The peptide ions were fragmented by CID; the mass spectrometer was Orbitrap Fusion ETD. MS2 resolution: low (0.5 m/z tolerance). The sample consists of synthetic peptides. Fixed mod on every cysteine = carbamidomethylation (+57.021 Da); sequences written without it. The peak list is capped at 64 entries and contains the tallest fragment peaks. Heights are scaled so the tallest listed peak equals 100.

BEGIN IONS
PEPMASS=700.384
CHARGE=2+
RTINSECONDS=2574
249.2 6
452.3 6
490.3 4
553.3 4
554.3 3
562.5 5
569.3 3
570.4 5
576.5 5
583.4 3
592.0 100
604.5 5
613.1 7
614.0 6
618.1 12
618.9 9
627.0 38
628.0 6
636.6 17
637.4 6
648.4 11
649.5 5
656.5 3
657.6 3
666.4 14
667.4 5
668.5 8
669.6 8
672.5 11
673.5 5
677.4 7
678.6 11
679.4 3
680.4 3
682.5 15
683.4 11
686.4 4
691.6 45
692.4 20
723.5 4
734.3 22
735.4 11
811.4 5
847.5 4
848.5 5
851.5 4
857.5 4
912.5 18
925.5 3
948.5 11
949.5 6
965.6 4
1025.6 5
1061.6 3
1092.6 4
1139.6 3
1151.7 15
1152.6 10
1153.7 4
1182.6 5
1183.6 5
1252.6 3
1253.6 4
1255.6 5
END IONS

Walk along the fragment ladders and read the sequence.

The precursor ion (m/z 700.384, charge 2+) has a neutral mass of 1398.753 Da.

y series, reading in from the C-terminus, initial value water plus a proton (19.018):
y2 249.2: +230.2 = a gap that may be D + D, or E + T, or M + V (this step gives no order)
y? 677.4: +428.2 = a gap of unknown composition
y? 734.3: +56.9 = G
y? 847.5: +113.2 = L/I
y? 948.5: +101.0 = T
y? 1061.6: +113.1 = L/I
The last y ion falls 338.2 short of MH+, which corresponds to a gap of unknown composition

b ladder from the N-terminus, baseline proton = 1.007:
b? 452.3: +451.3 = a gap of unknown composition
b? 553.3: +101.0 = T
b? 666.4: +113.1 = L/I
b? 723.5: +57.1 = G
b? 851.5: +128.0 = K/Q
b? 965.6: +114.1 = N
b? 1151.7: +186.1 = W
b? 1252.6: +100.9 = T
Difference between MH+ less water and the last b ion: 129.2 = E

Putting the steps together: <gap 338.2>LTLG(K/Q)NWTE. This is not a full sequence. L stands for leucine or isoleucine, which have the same mass.

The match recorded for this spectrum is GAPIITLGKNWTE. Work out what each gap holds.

338.2 Da is GAPI, whose residues add up to 338.195.
The whole peptide comes to 1398.751 Da, against 1398.753 measured.

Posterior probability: 0.99
Ion assignments: y2 at 249.2 | y5 at 677.4 | y6 at 734.3 | y7 at 847.5 | y8 at 948.5 | y9 at 1061.6 | y11^2+ at 636.6 | b5 at 452.3 | b6 at 553.3 | b7 at 666.4 | b8 at 723.5 | b9 at 851.5 | b10 at 965.6 | b11 at 1151.7 | b12 at 1252.6 | b12^2+ at 627.0 | y11-H2O at 1253.6 | b7-H2O at 648.4 | precursor-H2O^2+ at 691.6 | b7-H2O M+1 at 649.5 | b7 M+1 at 667.4 | y6 M+1 at 735.4 | y8 M+1 at 949.5 | b11 M+1 at 1152.6